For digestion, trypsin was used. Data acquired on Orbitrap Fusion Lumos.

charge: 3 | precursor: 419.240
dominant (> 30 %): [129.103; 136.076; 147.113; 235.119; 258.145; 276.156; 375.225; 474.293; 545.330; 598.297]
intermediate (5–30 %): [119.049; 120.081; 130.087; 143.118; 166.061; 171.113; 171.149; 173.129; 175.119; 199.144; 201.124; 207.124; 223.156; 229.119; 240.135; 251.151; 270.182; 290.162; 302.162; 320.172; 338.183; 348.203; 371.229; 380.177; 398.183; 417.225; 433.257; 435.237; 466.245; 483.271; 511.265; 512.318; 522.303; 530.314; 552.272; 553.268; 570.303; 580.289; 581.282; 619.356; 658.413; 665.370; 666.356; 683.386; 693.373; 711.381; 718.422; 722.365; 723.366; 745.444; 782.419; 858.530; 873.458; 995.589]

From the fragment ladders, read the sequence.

Neutral mass 1254.698 Da (precursor m/z 419.240, 3+).

Here is the y series, read from the C-terminus and starting from water plus a proton (19.018):
y1 147.113: +128.095 = K
y2 276.156: +129.043 = E
y3 375.225: +99.069 = V
y4 474.293: +99.068 = V
y5 545.330: +71.037 = A
y6 658.413: +113.083 = L/I
y7 745.444: +87.031 = S
y8 858.530: +113.086 = L/I
y9 995.589: +137.059 = H
Difference between MH+ and the last y ion: 260.12 = a gap (could be L/I + M(+15.99), or P + Y, in either order)

Series: b; read from: N-terminus; start: a proton (1.007):
b? 398.183: +397.176 = residues left unassigned
b? 511.265: +113.082 = L/I
b? 598.297: +87.032 = S
b? 711.381: +113.084 = L/I
b? 782.419: +71.038 = A

Reading, N- to C-terminus: (260.12 Da)HLSLAVVEK (unresolved stretches are given as masses). L is written for L/I.

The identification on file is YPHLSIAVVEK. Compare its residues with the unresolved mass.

260.12 = YP (calculated 260.116)
Calculated mass 1254.697 Da; observed 1254.698 Da.

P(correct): 99%
Assignments:
y1-H2O 129.103
y1-NH3 130.087
immonium Y 136.076
AV-CO internal 143.118
y1 147.113
AV internal 171.113
VV-CO internal 171.149
LS-CO internal 173.129
VV internal 199.144
LS internal 201.124
PH-CO internal 207.124
HL-CO internal 223.156
VE internal 229.119
PH internal 235.119
HL internal 251.151
y2-H2O 258.145
AVV internal 270.182
y2 276.156
HLS-H2O internal 320.172
HLS internal 338.183
PHL internal 348.203
SIAV internal 371.229
y3 375.225
b3 398.183
PHLS internal 435.237
y4 474.293
a4 483.271
b4 511.265
y5 545.330
a5 570.303
b5-H2O 580.289
b5 598.297
PHLSIA internal 619.356
y6 658.413
a6 683.386
b6-H2O 693.373
b6 711.381
y7 745.444
b7 782.419
y8 858.530
y9 995.589